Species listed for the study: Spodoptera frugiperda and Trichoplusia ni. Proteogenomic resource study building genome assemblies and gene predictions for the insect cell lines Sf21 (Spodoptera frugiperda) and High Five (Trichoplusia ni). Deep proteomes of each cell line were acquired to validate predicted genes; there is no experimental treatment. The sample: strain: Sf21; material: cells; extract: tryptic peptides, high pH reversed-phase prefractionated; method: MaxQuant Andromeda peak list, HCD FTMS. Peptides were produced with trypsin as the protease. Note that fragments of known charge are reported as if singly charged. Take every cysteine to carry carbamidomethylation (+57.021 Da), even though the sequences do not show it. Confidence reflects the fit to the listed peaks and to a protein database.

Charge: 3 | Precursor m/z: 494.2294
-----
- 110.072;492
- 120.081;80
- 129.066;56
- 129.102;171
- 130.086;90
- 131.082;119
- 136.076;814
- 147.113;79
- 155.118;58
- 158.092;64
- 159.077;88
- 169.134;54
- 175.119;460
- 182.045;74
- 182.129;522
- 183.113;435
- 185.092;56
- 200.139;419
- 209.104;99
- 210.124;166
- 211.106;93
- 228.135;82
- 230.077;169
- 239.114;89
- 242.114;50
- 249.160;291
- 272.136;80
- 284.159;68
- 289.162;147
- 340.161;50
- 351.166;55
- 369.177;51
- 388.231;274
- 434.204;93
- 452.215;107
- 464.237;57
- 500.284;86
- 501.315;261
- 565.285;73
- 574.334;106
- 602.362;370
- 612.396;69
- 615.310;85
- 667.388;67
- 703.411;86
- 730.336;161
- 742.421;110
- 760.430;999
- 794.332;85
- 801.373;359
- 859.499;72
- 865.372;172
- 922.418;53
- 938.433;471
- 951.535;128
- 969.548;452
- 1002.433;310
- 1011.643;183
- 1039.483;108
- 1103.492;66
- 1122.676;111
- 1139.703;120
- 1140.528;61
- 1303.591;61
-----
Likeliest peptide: LYTTHADDM[Oxidation]LER
Estimated probability: 0.99
PTMs: oxidation on M9
Chemical formula: C62H97N17O23S
Bond coverage: 6 of 11
Observed mass: 1479.666 Da
Ions assigned:
- imm H, 110.072
- imm Y, 136.076
- y1-NH3, 158.092
- y1, 175.119
- a2, 249.160
- y5²⁺, 340.161
- y4-CH4SO, 500.284
- y5-CH4SO, 615.310
- y6-CH4SO, 730.336
- y6, 794.332
- y7-CH4SO, 801.373
- y7, 865.372
- y8-CH4SO, 938.433
- y8, 1002.433
- y9-CH4SO, 1039.483
- y9, 1103.492
- y10-CH4SO, 1140.528
- y11-CH4SO, 1303.591